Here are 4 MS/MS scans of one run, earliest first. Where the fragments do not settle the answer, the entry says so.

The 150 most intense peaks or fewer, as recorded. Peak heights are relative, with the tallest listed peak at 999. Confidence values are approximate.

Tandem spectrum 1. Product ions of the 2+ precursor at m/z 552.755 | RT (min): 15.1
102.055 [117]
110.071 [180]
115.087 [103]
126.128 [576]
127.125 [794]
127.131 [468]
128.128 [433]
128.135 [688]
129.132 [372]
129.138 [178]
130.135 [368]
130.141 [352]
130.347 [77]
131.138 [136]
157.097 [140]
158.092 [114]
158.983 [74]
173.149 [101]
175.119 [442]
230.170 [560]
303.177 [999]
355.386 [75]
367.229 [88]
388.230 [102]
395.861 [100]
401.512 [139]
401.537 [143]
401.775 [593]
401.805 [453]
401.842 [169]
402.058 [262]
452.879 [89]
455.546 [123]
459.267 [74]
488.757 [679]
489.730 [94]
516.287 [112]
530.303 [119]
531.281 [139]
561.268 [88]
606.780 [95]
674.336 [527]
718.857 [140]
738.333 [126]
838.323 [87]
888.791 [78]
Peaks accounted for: none made
Best hit: not identified

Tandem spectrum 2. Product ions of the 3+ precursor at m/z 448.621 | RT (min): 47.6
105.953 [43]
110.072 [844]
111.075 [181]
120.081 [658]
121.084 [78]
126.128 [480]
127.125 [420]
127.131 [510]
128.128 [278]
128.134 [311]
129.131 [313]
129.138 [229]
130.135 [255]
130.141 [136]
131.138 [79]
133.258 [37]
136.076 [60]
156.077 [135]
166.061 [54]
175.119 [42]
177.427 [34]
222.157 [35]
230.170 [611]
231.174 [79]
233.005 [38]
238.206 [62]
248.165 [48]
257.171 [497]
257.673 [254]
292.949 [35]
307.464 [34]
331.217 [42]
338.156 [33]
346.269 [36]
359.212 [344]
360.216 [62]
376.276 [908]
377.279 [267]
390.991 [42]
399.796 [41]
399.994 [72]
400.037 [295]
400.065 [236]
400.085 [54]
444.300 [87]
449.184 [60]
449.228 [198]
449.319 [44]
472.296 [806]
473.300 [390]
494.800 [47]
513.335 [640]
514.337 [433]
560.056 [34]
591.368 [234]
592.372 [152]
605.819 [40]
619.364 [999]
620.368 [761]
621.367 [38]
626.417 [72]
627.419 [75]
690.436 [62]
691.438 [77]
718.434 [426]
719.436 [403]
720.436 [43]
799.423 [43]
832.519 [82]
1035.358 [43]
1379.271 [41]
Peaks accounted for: 110.072 -> imm. H | 111.075 -> imm. H 13C | 120.081 -> imm. F | 121.084 -> imm. F 13C | 126.128 -> tag reporter | 127.125 -> tag reporter | 127.131 -> tag reporter | 128.128 -> tag reporter | 128.134 -> tag reporter | 129.131 -> tag reporter | 129.138 -> tag reporter | 130.135 -> tag reporter | 130.141 -> tag reporter | 131.138 -> tag reporter | 230.170 -> whole tag | 231.174 -> whole tag 13C | 257.171 -> y2(2+) | 257.673 -> y2(2+) 13C | 331.217 -> a1 | 359.212 -> b1 | 360.216 -> b1 13C | 376.276 -> y1 | 377.279 -> y1 13C | 444.300 -> a2 | 472.296 -> b2 | 473.300 -> b2 13C | 513.335 -> y2 | 514.337 -> y2 13C | 591.368 -> a3 | 592.372 -> a3 13C | 619.364 -> b3 | 620.368 -> b3 13C | 621.367 -> b3 13C2 | 626.417 -> y3 | 690.436 -> a4 | 718.434 -> b4 | 719.436 -> b4 13C | 720.436 -> b4 13C2
Best hit: (tmt)-ELFVIHK(tmt)
Match probability: 0.90
Calculated mass: 1342.8379 Da
Residues whose order the peaks leave open: none

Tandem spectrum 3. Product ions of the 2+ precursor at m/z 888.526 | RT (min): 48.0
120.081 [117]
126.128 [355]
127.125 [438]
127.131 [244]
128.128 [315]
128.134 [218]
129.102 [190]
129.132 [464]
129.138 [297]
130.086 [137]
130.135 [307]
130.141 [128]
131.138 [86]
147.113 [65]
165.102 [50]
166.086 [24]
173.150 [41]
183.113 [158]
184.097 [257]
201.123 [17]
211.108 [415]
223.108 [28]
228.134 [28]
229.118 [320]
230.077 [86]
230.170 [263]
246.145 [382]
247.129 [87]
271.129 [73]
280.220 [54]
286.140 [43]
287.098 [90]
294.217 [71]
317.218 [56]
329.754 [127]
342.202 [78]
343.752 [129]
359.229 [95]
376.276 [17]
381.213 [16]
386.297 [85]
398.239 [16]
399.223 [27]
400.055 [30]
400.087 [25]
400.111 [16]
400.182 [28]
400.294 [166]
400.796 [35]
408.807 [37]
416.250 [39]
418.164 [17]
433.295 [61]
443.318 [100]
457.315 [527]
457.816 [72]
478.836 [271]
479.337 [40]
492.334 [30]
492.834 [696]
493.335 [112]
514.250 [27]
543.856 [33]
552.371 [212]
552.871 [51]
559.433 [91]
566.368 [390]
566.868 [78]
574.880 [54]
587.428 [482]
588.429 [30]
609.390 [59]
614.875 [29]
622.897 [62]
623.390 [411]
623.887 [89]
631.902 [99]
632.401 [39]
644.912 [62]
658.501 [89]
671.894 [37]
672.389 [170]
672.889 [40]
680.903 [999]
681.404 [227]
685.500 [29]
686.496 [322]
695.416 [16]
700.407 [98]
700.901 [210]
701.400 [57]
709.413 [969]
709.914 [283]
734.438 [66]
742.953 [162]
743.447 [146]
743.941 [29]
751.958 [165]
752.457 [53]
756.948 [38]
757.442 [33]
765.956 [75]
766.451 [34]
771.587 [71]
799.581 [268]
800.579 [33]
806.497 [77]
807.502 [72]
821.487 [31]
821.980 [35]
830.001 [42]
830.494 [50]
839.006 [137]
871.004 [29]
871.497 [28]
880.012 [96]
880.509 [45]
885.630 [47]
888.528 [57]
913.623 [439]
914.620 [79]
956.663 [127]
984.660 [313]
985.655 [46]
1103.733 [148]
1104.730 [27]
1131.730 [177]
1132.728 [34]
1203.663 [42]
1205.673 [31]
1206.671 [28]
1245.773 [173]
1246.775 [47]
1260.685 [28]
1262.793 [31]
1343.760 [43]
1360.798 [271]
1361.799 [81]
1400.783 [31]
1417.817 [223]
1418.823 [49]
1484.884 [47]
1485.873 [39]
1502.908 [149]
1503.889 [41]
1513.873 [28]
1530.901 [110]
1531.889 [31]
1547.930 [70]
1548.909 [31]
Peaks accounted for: none made
Best hit: none found

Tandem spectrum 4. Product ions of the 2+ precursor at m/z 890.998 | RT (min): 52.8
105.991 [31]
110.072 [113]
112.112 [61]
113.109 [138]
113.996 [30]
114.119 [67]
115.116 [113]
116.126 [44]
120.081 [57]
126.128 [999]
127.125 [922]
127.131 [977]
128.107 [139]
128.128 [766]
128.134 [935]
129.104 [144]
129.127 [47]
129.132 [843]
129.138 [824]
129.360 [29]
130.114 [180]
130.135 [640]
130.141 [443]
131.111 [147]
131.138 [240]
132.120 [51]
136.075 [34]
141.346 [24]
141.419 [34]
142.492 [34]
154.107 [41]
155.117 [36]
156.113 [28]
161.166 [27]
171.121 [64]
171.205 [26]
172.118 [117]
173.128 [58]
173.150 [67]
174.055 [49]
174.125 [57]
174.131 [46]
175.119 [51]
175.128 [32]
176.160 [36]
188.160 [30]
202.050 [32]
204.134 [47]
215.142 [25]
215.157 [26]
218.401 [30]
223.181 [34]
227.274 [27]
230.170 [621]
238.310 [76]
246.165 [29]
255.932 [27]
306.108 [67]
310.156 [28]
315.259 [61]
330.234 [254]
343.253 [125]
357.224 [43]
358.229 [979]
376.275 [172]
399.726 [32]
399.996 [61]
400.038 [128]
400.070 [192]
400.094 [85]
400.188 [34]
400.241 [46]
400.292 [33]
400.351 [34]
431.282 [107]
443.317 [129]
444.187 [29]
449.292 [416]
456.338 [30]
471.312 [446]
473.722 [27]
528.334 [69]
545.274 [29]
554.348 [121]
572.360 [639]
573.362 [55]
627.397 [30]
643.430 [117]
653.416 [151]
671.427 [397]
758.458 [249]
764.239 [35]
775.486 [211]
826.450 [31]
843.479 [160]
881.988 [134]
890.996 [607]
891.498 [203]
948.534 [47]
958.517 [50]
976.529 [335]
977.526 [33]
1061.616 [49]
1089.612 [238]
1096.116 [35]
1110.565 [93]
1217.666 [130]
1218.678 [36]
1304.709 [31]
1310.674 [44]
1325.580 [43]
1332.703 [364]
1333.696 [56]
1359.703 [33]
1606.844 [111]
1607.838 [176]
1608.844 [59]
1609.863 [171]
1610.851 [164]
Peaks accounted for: none made
Best hit: none found

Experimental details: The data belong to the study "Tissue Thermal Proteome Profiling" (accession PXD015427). The sample analysed here came from Rattus norvegicus. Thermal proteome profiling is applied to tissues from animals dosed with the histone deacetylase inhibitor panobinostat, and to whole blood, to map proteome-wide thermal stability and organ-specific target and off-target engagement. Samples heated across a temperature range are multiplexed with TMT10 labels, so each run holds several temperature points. Proteins were proteolysed with trypsin. Setup: Q Exactive, HCD.